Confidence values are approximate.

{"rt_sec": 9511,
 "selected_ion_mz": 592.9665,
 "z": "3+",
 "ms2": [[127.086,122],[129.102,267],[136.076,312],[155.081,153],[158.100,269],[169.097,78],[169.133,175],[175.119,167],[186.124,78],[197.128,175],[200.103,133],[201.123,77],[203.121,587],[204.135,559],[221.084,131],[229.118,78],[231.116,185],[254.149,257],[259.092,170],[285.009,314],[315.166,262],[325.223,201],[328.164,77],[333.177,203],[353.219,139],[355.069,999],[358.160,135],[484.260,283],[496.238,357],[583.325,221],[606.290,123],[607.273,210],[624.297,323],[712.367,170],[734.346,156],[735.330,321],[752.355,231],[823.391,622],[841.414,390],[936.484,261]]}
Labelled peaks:
204.135	y2
333.177	y3
496.238	y4
624.297	y5
752.355	y6
823.391	y7
936.484	y8
231.116	b2
712.367	b7
841.414	b8
129.102	y1-H2O
186.124	y2-H2O
315.166	y3-H2O
606.290	y5-H2O
607.273	y5-NH3
734.346	y6-H2O
735.330	y6-NH3
203.121	a2
169.097	int. AP
169.133	int. PV-CO
197.128	int. PV
200.103	int. AQ
328.164	int. AQQ
358.160	int. DEI
136.076	imm(Y)
First choice: MVAPVVDEIAQQYEGK
Match probability: 0.99
Calculated monoisotopic mass: 1775.8764 Da | Explained intensity: 64% | Cleavages seen: 9 of 15 | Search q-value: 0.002

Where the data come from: The protein sample was treated with trypsin for digestion. Acquisition details: instrument Q Exactive, fragmentation HCD.